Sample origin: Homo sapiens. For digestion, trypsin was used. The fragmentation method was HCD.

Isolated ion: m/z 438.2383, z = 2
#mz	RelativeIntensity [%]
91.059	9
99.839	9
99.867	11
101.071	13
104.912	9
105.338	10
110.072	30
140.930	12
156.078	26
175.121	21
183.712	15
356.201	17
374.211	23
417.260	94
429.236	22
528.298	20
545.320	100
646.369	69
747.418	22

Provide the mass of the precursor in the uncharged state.
874.462 Da, where the mass equals 2 times (m/z − 1.00728).

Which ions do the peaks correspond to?
175.12 y(1); 417.26 y(4); 545.32 y(5); 646.37 y(6); 747.42 y(7); 374.21 y(7)++; 528.30 y(5)-NH3; 101.07 a(2); 429.24 prec-H2O++

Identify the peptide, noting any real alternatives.
AGTTQGGKR
Certainty: 99%
Could also be: nothing close

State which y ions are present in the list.
y1, y4, y5, y6 and y7.